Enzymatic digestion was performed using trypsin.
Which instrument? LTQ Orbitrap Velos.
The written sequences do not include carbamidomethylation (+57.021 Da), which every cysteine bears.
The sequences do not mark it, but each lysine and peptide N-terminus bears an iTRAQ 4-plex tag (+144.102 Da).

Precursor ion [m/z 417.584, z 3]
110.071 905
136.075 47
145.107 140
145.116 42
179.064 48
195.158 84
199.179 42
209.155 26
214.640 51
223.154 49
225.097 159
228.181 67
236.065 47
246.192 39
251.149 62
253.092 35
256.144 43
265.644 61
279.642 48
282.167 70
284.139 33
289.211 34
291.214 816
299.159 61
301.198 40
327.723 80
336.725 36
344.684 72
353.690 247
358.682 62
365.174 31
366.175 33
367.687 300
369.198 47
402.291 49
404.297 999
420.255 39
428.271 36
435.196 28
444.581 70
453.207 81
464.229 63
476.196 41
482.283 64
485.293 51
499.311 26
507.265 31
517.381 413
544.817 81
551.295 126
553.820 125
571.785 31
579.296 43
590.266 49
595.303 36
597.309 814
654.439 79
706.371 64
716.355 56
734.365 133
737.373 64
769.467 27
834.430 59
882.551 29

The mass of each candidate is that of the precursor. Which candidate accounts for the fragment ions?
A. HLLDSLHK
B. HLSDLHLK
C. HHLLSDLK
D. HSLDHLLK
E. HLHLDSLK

Candidate D.

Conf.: 0.99
Fragment ions: 110.071: imm. H, 145.107: whole tag, 223.154: int. HL-CO, 225.097: int. DH-CO, 251.149: int. HL, 253.092: int. DH, 282.167: b1, 291.214: y1, 299.159: b4++, 327.723: y4++, 358.682: b5-H2O++, 366.175: int. LDH, 367.687: b5++, 369.198: b2, 404.297: y2, 453.207: int. SLDH, 482.283: b3, 485.293: y7++, 517.381: y3, 579.296: b4-H2O, 597.309: b4, 654.439: y4, 706.371: a5, 716.355: b5-H2O, 734.365: b5, 769.467: y5, 882.551: y6